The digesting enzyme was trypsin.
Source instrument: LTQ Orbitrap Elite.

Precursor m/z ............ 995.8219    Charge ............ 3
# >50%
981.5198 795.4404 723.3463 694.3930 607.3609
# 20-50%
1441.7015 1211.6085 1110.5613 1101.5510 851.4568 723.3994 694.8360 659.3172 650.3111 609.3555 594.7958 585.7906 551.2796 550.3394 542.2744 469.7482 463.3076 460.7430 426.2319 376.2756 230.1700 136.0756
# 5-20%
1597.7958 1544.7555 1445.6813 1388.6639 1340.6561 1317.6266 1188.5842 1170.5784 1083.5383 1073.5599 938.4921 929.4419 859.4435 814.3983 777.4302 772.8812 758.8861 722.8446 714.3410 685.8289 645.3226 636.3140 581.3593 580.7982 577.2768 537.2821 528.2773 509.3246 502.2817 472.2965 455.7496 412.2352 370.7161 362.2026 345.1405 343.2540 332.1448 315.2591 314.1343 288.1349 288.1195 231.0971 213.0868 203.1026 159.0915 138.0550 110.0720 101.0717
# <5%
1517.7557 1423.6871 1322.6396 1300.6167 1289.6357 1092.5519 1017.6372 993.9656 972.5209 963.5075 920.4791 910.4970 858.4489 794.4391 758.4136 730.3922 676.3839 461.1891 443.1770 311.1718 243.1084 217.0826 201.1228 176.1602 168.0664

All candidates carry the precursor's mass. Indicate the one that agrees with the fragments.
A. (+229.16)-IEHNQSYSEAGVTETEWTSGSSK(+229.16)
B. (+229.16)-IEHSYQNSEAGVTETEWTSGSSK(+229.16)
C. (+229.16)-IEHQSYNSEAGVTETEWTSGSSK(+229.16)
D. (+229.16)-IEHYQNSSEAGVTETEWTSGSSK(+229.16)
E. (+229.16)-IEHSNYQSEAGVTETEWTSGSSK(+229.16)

Answer: A

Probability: 99%
Peak labels: 376.28 -> y1 | 463.31 -> y2 | 550.34 -> y3 | 607.36 -> y4 | 694.39 -> y5 | 795.44 -> y6 | 981.52 -> y7 | 1110.56 -> y8 | 1211.61 -> y9 | 1340.66 -> y10 | 1441.70 -> y11 | 1597.80 -> y13 | 343.25 -> b1 | 472.30 -> b2 | 609.36 -> b3 | 723.40 -> b4 | 362.20 -> b4²⁺ | 851.46 -> b5 | 426.23 -> b5²⁺ | 938.49 -> b6 | 469.75 -> b6²⁺ | 1101.55 -> b7 | 551.28 -> b7²⁺ | 1188.58 -> b8 | 594.80 -> b8²⁺ | 1317.63 -> b9 | 659.32 -> b9²⁺ | 1388.66 -> b10 | 694.84 -> b10²⁺ | 1445.68 -> b11 | 723.35 -> b11²⁺ | 1544.76 -> b12 | 772.88 -> b12²⁺ | 676.38 -> y5-H2O | 777.43 -> y6-H2O | 963.51 -> y7-H2O | 1092.55 -> y8-H2O | 1322.64 -> y10-H2O | 1423.69 -> y11-H2O | 920.48 -> b6-H2O | 460.74 -> b6-H2O²⁺ | 1083.54 -> b7-H2O | 542.27 -> b7-H2O²⁺ | 1170.58 -> b8-H2O | 585.79 -> b8-H2O²⁺ | 650.31 -> b9-H2O²⁺ | 685.83 -> b10-H2O²⁺ | 714.34 -> b11-H2O²⁺ | 814.40 -> b13-H2O²⁺ | 929.44 -> b15-H2O²⁺ | 993.97 -> b16-H2O²⁺ | 315.26 -> a1 | 581.36 -> a3 | 910.50 -> a6 | 1073.56 -> a7 | 1289.64 -> a9 | 201.12 -> int. VT | 203.10 -> int. TE-CO | 213.09 -> int. TE-H2O | 217.08 -> int. SE | 231.10 -> int. TE | 243.11 -> int. NQ | 288.12 -> int. SEA | 288.13 -> int. WT | 314.13 -> int. TET-H2O | 332.14 -> int. TET | 345.14 -> int. SEAG | 461.19 -> int. TETE | 101.07 -> Imm-Q | 110.07 -> Imm-H | 136.08 -> Imm-Y | 159.09 -> Imm-W | 230.17 -> whole tag